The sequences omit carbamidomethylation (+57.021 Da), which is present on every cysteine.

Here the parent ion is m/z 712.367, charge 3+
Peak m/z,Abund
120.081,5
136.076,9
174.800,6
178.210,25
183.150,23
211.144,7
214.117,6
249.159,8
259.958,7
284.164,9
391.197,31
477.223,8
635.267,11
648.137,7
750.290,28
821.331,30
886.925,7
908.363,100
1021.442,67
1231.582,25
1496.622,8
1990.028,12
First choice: LYNVISTLPILSADEDESR
Confidence: 0.90
Also possible: none
Elemental formula: C93H151N23O34
Monoisotopic mass: 2134.0794 Da
Bond coverage: 7 of 18
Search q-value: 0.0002
Precursor neutral mass: 2134.079 Da
Fragment ions: 136.076 is Imm-Y; 183.150 is internal LP-CO; 211.144 is internal LP; 214.117 is internal NV; 249.159 is a2; 391.197 is b3; 635.267 is y5; 750.290 is y6; 821.331 is y7; 908.363 is y8; 1021.442 is y9; 1231.582 is y11

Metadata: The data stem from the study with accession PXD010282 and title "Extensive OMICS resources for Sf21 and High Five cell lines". The study covers Spodoptera frugiperda and Trichoplusia ni. Experimental condition: strain: High Five; material: cells; extract: tryptic peptides, high pH reversed-phase prefractionated; method: MaxQuant Andromeda peak list, HCD FTMS. The proteins were cleaved with trypsin. Fragment peaks have been charge-reduced to 1+ wherever their charge could be determined.